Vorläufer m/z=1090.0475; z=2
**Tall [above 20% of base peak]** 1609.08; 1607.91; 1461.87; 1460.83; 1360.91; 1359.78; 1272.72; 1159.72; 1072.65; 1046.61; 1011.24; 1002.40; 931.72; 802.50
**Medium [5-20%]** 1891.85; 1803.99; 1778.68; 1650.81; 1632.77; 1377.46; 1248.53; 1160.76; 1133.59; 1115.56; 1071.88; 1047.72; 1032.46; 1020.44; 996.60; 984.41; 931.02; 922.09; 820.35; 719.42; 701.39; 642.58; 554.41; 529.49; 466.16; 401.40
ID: ASC(cam)GPVFTSIIDEC(cam)LQILR
Confidence in the match: 0.99
Other possibilities: n/a
Mods: carbamidomethylation on C3 and carbamidomethylation on C14 | Calculated mass: 2178.0813 Da | Cleavages seen: 15 of 18 | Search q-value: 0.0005 | Protein's organism: Saccharomyces cerevisiae | Measured neutral mass: 2178.080 Da
Fragment ions:
1159.72  y9
1046.61  y8
1460.83  y12
1359.78  y11
1607.91  y13
931.72  y7
802.50  y6
1272.72  y10
1011.24  y17++
1002.40  b10-H2O or y17-H2O++
1360.91  y11 isotope
1461.87  y12 isotope
1609.08  y13 isotope
1047.72  y8 isotope
1115.56  b11-H2O
1248.53  b12
529.49  y4
1160.76  y9 isotope
1020.44  b10
931.02  y16++
1891.85  b17
1778.68  b16
701.39  b7-H2O
642.58  y5
719.42  b7
1377.46  b13
1803.99  y15
554.41  b6-H2O
820.35  b8
1133.59  b11
1632.77  b15-H2O
1650.81  b15
401.40  y3
922.09  y16-H2O++

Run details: The origin of the sample is Saccharomyces cerevisiae. Cleaved with trypsin. Data acquired on LTQ Orbitrap. Low-resolution MS/MS; allow 0.5 m/z on fragment masses.